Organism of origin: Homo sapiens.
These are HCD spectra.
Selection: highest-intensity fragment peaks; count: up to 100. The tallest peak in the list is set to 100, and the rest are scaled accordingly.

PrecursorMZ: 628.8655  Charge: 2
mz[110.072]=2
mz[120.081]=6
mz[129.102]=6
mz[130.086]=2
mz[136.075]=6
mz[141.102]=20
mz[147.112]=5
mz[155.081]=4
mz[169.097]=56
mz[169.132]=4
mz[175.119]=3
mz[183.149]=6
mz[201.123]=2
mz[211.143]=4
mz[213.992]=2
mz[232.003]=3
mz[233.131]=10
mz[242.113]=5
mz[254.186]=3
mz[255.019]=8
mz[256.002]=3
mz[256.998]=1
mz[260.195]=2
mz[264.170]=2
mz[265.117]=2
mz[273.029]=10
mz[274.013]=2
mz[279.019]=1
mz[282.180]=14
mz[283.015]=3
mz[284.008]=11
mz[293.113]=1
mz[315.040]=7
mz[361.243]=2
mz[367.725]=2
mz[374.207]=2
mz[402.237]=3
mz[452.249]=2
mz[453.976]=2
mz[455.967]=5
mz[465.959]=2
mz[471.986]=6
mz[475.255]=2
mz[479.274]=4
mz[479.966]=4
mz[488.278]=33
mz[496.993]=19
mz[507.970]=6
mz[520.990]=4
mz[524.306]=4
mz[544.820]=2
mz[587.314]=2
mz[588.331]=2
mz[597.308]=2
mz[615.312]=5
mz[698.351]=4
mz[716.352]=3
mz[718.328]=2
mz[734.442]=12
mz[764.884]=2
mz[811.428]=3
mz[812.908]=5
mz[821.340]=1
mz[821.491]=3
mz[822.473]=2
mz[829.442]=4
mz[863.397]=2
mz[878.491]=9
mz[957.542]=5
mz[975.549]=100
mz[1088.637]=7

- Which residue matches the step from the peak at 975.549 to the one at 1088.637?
  Observed difference: 113.088. Matching residue: leucine or isoleucine (L/I). Residue mass: 113.084.

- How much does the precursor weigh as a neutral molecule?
  1255.716 Da, i.e. (m/z − 1.00728) × 2.

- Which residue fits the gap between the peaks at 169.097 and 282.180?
  The distance between the peaks is 113.083, which fits the residue mass of leucine or isoleucine (L/I), 113.084.

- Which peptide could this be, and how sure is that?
  APIPGSPLYTIK 99%

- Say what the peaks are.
  129.102,y1-H2O
130.086,y1-NH3
136.075,imm Y
141.102,a2
147.112,y1
155.081,int. PG
169.097,b2
183.149,int. PI-CO
211.143,int. PI
242.113,int. PGS
254.186,a3
260.195,y2
264.170,b3-H2O
265.117,int. YT
282.180,b3
361.243,y3
367.725,y6 2+
374.207,int. PLY
402.237,y7-H2O 2+
452.249,int. PIPGS
475.255,int. PLYT
479.274,y9-H2O 2+
488.278,y9 2+
524.306,y4
544.820,y10 2+
615.312,int. PGSPLY
734.442,y6
878.491,y8
957.542,y9-H2O
975.549,y9
1088.637,y10

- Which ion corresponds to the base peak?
  Ion: y9. m/z: 975.549. Corresponds to the last 9 residues (PGSPLYTIK), charge 1+.